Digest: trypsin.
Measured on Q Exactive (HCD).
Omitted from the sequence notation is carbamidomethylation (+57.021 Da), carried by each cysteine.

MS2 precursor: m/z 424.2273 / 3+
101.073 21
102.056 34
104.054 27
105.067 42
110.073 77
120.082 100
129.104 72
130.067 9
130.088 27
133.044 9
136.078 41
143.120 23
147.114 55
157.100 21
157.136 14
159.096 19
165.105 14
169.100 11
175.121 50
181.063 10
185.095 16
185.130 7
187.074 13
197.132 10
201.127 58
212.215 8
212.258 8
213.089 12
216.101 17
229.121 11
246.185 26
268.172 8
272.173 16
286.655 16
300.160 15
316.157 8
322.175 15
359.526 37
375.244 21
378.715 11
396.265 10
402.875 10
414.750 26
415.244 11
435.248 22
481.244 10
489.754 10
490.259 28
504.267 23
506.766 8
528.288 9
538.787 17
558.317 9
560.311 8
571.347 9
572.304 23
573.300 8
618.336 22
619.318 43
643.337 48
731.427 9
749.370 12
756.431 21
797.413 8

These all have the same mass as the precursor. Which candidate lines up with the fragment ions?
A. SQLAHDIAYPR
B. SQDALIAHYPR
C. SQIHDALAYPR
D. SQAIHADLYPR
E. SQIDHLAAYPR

B.

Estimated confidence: 99%
Fragment annotation:
101.073	Imm-Q
110.073	Imm-H
136.078	Imm-Y
175.121	y1
216.101	b2
272.173	y2
286.655	y4^2
300.160	internal DAL
322.175	y5^2
378.715	y6^2
435.248	y7^2
528.288	y9^2
572.304	y4
643.337	y5
756.431	y6